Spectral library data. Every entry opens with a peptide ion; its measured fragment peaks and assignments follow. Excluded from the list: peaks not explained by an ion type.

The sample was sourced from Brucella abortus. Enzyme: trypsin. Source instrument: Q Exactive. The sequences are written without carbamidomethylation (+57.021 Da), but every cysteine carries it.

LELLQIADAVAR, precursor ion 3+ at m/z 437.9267
158.092 4 y(1)-NH3
159.077 10 AD-CO internal
175.120 24 y(1)
187.072 11 AD internal
199.181 10 LL-CO internal
215.139 22 a(2)
227.176 6 LL internal
229.130 11 y(2)-NH3
242.150 15 LQ internal
243.135 52 b(2)
246.157 19 y(2)
345.225 21 y(3)
355.234 14 LLQ internal
356.219 58 b(3)
371.192 4 IADA internal
416.262 57 y(4)
441.304 5 a(4)
468.321 3 LLQI internal
469.303 18 b(4)
484.275 11 ELLQ internal
531.290 100 y(5)
597.362 16 b(5)
602.325 55 y(6)
715.406 6 y(7)
826.444 4 y(8)-NH3
Reliability: 99%

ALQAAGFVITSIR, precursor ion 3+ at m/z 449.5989
120.081 35 immonium F
157.134 23 a(2)
158.093 3 y(1)-NH3
172.107 2 QA-CO internal
173.130 3 SI-CO internal
200.103 9 QA internal
201.124 2 SI internal
242.149 2 LQ internal
276.135 4 AGF internal
288.204 4 y(2)
313.188 9 b(3)
347.170 3 AAGF internal
358.209 2 y(3)-NH3
375.237 31 y(3)
384.223 7 b(4)
459.262 3 y(4)-NH3
476.284 100 y(4)
512.284 8 b(6)
571.359 4 y(5)-H2O
589.368 78 y(5)
641.336 3 b(7)-H2O
659.350 8 b(7)
688.437 15 y(6)
892.528 8 y(8)
Reliability: 98%

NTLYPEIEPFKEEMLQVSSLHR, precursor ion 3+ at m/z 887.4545
136.076 7 immonium Y
175.120 16 y(1)
188.103 15 a(2)
198.088 21 b(2)-H2O
199.109 5 PE-CO internal
216.099 64 b(2)
227.104 20 PE internal
245.131 4 PF internal
301.188 16 a(3)
311.171 32 b(3)-H2O
329.183 47 b(3)
340.188 18 PEI internal
469.230 16 PEIE internal
492.249 6 b(4)
512.299 4 y(4)
599.331 25 y(5)
698.397 20 y(6)
826.457 25 y(7)
850.951 28 y(14)^2
906.454 6 y(15)-H2O^2
939.533 16 y(8)
972.007 7 y(16)^2
972.508 13 y(16)^2 isotope
1070.565 12 y(9)
1076.555 6 y(18)-NH3^2
1085.060 100 y(18)^2
1166.595 24 y(19)^2
1199.619 11 y(10)
1328.666 23 y(11)
1456.753 6 y(12)
1457.751 6 y(12) isotope
1700.902 43 y(14)
1829.927 6 y(15)
Reliability: 99%

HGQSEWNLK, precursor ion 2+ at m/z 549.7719
129.103 48 y(1)-H2O
147.113 65 y(1)
159.092 39 immonium W
195.088 97 b(2)
260.197 36 y(2)
305.136 32 b(3)-H2O
323.147 14 b(3)
374.240 30 y(3)
521.213 13 b(5)-H2O
539.220 84 b(5)
560.319 32 y(4)
671.359 10 y(5)-H2O
725.310 50 b(6)
776.394 31 y(6)
822.324 10 b(7)-NH3
839.345 100 b(7)
887.430 14 y(7)-NH3
904.444 15 y(7)
952.433 26 b(8)
961.475 97 y(8)
Reliability: 99%

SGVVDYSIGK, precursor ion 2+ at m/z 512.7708
129.103 22 y(1)-H2O
130.087 7 y(1)-NH3
136.076 20 immonium Y
145.061 17 b(2)
147.113 14 y(1)
157.097 3 GV internal
186.124 8 y(2)-H2O
187.108 4 y(2)-NH3
204.135 57 y(2)
215.103 10 VD internal
216.135 4 a(3)
223.110 2 YS-CO internal
226.118 3 b(3)-H2O
244.130 56 b(3)
251.103 12 YS internal
279.098 8 DY internal
317.219 26 y(3)
348.120 15 DYS-H2O internal
366.130 15 DYS internal
378.167 7 VDY internal
404.251 28 y(4)
421.212 2 YSIG internal
465.197 14 VDYS internal
550.287 3 y(5)-NH3
567.314 42 y(5)
664.331 2 y(6)-H2O
682.342 86 y(6)
781.411 100 y(7)
880.476 8 y(8)
937.503 6 y(9)
Reliability: 99%

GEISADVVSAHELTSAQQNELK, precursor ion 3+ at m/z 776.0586
129.103 31 y(1)-H2O
147.113 47 y(1)
159.077 47 a(2)
187.072 100 b(2)
260.197 14 y(2)
286.141 31 ADV internal
300.156 26 b(3)
699.358 27 y(12)^2
778.396 14 y(14)^2
827.924 27 y(15)^2
877.463 26 y(16)^2
917.476 33 y(8)
934.978 13 y(17)^2
970.495 65 y(18)^2
1005.494 15 y(19)-NH3^2
1014.009 97 y(19)^2
1018.514 42 y(9)
1070.552 32 y(20)^2
1131.615 40 y(10)
1260.651 38 y(11)
1397.709 43 y(12)
1555.780 26 y(14)
Reliability: 99%